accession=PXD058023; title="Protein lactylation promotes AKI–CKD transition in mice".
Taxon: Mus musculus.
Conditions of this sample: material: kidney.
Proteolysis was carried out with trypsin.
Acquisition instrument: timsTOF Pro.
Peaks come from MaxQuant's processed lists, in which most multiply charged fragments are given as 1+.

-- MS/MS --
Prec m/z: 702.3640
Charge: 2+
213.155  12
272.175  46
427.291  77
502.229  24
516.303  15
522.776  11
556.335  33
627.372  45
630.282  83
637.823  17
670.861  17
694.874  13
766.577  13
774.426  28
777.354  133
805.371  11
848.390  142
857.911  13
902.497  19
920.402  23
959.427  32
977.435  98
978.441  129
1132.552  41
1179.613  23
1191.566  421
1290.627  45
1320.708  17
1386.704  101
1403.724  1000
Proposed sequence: LVK(hib)EAFQDDPR [90%]
Calculated monoisotopic mass: 1402.7092 Da; Mass error: +3.0 ppm; Matched intensity: 84%; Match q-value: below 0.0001; Protein: Cullin-5 (Cul5, Q9D5V5); Residues: 354-364; Organism: Mus musculus; Observed mass: 1402.713 Da
Assignments:
y(2) 272.175
b(3) 427.291
y(4) 502.229
b(4) 556.335
b(5) 627.372
y(5) 630.282
y(6) 777.354
y(7) 848.390
b(7) 902.497
y(8)-H2O 959.427
y(8) 977.435
b(9) 1132.552
y(9) 1191.566
y(10) 1290.627
precursor 1403.724